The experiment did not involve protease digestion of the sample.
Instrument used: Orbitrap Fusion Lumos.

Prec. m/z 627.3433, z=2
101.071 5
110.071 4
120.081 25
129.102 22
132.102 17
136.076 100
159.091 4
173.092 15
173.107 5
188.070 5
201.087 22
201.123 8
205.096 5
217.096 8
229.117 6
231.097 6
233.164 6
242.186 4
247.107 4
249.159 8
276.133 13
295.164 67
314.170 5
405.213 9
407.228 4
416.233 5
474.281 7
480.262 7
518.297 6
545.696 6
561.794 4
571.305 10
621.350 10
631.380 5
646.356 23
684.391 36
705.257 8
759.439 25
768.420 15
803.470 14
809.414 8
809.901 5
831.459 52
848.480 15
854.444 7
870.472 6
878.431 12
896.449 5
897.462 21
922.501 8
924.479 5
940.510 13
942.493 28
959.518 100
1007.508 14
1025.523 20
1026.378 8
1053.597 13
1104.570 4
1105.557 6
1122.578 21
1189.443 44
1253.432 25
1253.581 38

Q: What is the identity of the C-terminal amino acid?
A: L/I = leucine or isoleucine.

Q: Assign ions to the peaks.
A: y1 +I at 132.102, y2 +Y at 295.164, y7 at 940.510, y8 +I at 1053.597, b2 +AE at 201.087, b3 +I at 314.170, b5 +KE at 571.305, b6 +L at 684.391, b7 +F at 831.459, b7^2 at 416.233, b8 +Q at 959.518, b8^2 at 480.262, b9 +Y at 1122.578, b9^2 at 561.794, y3-H2O at 405.213, y7-H2O at 922.501, y8-H2O^2 at 518.297, b7-H2O^2 at 407.228, b8-NH3 at 942.493, b9-H2O at 1104.570, b9-NH3 at 1105.557, a2 at 173.092, int. IK at 242.186, int. FQ at 276.133, Q immonium at 101.071, F immonium at 120.081, Y immonium at 136.076

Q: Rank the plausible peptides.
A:
1) AEIKELFQYI, probability 99%

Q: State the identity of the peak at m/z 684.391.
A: m/z: 684.391 | Ion: b6 | Description: the first 6 residues (AEIKEL), charge 1+